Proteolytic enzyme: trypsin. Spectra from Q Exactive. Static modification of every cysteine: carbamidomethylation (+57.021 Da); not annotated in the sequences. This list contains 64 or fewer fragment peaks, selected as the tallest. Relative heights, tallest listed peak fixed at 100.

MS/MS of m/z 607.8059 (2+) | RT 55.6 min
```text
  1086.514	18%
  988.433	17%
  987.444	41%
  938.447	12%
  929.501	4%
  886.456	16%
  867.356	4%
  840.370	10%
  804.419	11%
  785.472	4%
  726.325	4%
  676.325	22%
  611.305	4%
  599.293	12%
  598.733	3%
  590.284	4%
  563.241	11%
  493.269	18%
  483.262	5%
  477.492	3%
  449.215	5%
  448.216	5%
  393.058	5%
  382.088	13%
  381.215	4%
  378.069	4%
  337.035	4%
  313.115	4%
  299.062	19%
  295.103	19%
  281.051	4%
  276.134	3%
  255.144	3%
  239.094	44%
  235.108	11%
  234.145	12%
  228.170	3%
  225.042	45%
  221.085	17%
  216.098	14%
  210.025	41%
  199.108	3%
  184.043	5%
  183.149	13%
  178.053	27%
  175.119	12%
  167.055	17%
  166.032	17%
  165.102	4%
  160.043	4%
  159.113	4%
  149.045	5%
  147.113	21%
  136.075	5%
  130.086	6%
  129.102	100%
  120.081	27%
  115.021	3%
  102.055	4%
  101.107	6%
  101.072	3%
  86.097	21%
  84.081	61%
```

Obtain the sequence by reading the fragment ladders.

A neutral mass of 1213.597 Da follows from the precursor at m/z 607.8059 with charge 2+.

Reading from the C-terminal end, the y series starts at water plus a proton (19.018):
y1 147.113: +128.095 = K
y2 234.145: +87.032 = S
y3 381.215: +147.070 = F
y5 611.305: +230.090 = possibly E + T, or M + V
y6 726.325: +115.020 = D
y7 840.370: +114.045 = N
y8 987.444: +147.074 = F
y9 1086.514: +99.070 = V
Remaining mass between the last y ion and MH+: 128.09 = K

These singly charged ions give only part of the sequence: KVFND[230.090]FSK.

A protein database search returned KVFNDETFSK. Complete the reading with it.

230.090 = ET (calculated 230.090)
Whole peptide: calculated 1213.598 Da, measured 1213.597.

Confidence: confident, 99%
Assigned peaks: 84.081 K-NH3 immonium, 101.107 a1, 102.055 E immonium, 120.081 F immonium, 129.102 y1-H2O, 130.086 y1-NH3, 147.113 y1, 228.170 b2, 234.145 y2, 381.215 y3, 599.293 prec-NH3^2+, 611.305 y5, 726.325 y6, 840.370 y7, 987.444 y8, 1086.514 y9